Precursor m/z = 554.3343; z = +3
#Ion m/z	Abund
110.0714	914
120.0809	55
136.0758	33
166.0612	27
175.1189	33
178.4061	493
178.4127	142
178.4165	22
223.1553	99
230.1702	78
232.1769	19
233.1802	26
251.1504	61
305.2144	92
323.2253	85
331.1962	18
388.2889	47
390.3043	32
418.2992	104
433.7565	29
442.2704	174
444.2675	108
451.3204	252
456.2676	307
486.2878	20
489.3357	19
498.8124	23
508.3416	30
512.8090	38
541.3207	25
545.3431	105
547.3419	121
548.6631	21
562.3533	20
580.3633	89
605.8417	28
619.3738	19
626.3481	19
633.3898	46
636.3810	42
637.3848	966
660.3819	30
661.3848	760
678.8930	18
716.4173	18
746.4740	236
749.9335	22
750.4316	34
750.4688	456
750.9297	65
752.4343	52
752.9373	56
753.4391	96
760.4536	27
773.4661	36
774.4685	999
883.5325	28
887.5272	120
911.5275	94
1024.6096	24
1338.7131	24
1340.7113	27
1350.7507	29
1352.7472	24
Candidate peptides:
* (tmtpro)-IENIHIGEK(tmtpro) - 99%
PTMs: a TMTpro tag on the N-terminus and a TMTpro tag on K9; Elemental formula: C62[13C]14H127N15[15N]4O21; Calculated monoisotopic mass: 1659.9805 Da; Error: +0.3 ppm; Intensity explained: 74%; Bonds covered: 8 of 8; Taxon: Homo sapiens; Order not shown by the fragments: none
Annotated peaks: 110.0714 (immonium H) | 223.1553 (internal IH-CO) | 251.1504 (internal IH) | 305.2144 (tag ion) | 390.3043 (a1) | 418.2992 (b1) | 444.2675 (y5^2) | 451.3204 (y1) | 456.2676 (b5^2) | 512.8090 (b6^2) | 541.3207 (b7^2) | 547.3419 (b2) | 548.6631 (p-NH3^3) | 562.3533 (y2-H2O) | 580.3633 (y2) | 605.8417 (b8^2) | 619.3738 (y3-H2O) | 633.3898 (a3) | 637.3848 (y3) | 661.3848 (b3) | 746.4740 (a4) | 750.4688 (y4) | 774.4685 (b4) | 883.5325 (a5) | 887.5272 (y5) | 911.5275 (b5) | 1024.6096 (b6)

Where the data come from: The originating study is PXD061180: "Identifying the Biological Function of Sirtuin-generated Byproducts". The material is from Homo sapiens. Experimental condition: strain: HCT116; material: cell lysate; extract: soluble fraction after 48-58 °C heat gradient; multiplexed treatments: water control, O-acetyl-ADP-ribose, ADP-ribose, nicotinamide, NAD, AMP (1 mM each). Protease: trypsin. Data were collected with HCD fragmentation on Orbitrap Fusion Lumos.